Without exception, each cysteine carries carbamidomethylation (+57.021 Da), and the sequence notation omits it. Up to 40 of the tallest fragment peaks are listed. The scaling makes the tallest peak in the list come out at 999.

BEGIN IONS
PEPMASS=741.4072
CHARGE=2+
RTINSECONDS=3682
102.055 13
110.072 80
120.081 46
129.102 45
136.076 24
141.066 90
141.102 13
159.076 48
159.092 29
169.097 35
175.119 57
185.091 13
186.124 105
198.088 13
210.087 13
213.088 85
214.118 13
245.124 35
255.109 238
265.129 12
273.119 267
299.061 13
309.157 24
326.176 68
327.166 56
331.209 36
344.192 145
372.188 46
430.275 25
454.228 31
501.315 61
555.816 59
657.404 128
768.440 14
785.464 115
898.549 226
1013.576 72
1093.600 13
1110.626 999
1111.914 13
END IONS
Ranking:
* GTNVPDIQGVAVGVR (confidence 99%)
Formula: C63H108N20O21
Error: +0.0 ppm
Cleavages seen: 11 of 14
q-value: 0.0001
Organism: Dreissena polymorpha
Residues the ladder does not order: G1-T2, G9-V10, G13-V14
Peak assignments: y11 at 1110.626 | b3 at 273.119 | b3-H2O at 255.109 | y9 at 898.549 | a4 at 344.192 | y7 at 657.404 | y8 at 785.464 | internal NV-CO at 186.124 | b2-H2O at 141.066 | internal PD at 213.088 | y10 at 1013.576 | y5 at 501.315 | y11^2+ at 555.816 | y1 at 175.119 | b2 at 159.076 | b4 at 372.188 | y3 at 331.209 | a3 at 245.124 | internal PDIQ at 454.228 | y4 at 430.275 | y8-NH3 at 768.440 | internal NV at 214.118 | y11-NH3 at 1093.600 | internal PD-CO at 185.091

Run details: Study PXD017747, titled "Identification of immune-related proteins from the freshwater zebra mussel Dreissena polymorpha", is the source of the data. Taxonomy: Dreissena polymorpha. The protease here was trypsin. Instrument: Q Exactive HF.